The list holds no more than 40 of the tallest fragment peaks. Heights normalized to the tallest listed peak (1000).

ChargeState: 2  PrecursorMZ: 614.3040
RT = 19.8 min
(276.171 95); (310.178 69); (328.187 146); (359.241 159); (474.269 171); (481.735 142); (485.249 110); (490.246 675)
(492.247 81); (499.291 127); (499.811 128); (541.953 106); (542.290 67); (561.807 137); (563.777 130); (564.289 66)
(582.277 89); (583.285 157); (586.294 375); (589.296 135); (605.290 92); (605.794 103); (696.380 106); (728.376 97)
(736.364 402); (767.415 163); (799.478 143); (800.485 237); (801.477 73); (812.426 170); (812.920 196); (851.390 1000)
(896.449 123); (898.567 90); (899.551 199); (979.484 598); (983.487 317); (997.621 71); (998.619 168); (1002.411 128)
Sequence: TFKDFDDAIR
P(correct): 0.99
Chemical formula: C55H82N14O18
Share of listed intensity explained: 48%
Cleavages seen: 7 of 9
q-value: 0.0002
Organism: Myxococcus xanthus
Termini: one end was not made by the enzyme
Residues the ladder does not order: A8-R10
Explained peaks: {"276.171": "int. FK", "359.241": "y3", "474.269": "y4", "481.735": "y8-NH3++", "490.246": "y8++", "492.247": "b4", "563.777": "y9++", "589.296": "y5", "605.794": "prec-NH3++", "736.364": "y6", "851.390": "y7", "979.484": "y8"}

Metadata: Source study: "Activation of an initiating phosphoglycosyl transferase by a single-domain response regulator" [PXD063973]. Derived from Myxococcus xanthus DK 1622. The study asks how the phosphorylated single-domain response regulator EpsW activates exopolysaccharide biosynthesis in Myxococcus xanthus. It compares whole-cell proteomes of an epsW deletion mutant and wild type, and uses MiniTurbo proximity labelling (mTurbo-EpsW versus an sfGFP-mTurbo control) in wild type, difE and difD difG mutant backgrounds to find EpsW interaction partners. Conditions of this sample: strain: DK1622 background; material: cells. Peptides were produced with trypsin as the protease. For these measurements the instrument was Orbitrap Exploris 480 and fragmentation was done by HCD.